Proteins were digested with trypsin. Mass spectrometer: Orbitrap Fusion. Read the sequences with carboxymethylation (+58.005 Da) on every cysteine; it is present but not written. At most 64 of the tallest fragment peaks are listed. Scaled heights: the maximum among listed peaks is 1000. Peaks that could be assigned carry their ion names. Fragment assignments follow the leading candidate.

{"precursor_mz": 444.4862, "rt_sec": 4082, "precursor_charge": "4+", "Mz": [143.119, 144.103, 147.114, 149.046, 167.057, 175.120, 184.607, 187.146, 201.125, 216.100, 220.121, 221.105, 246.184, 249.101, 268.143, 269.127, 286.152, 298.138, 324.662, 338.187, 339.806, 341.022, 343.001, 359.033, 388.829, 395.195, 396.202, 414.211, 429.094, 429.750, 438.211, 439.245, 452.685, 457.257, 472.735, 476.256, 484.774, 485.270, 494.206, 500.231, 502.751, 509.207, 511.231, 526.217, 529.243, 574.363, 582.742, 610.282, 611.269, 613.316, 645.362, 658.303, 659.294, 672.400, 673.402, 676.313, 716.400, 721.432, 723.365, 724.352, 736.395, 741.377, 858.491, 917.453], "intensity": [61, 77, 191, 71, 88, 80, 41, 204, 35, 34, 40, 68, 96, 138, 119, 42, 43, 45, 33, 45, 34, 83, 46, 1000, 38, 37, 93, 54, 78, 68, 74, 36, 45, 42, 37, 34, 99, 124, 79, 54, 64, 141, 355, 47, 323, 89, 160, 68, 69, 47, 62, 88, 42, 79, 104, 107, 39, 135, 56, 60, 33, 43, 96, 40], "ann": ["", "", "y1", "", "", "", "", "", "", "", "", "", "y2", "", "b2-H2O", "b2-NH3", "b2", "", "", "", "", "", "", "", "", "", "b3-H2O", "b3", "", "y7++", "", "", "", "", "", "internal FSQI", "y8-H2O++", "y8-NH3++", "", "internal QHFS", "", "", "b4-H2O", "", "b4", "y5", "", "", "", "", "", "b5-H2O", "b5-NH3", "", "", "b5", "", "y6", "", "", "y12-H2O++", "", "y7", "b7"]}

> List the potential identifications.
ERQDFIQHFSQIVK
Assignment confidence: near certain, 99%

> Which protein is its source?
Farnesyl pyrophosphate synthase (A0A481DNJ7), residues 81 to 94 (shared; other genes: 3).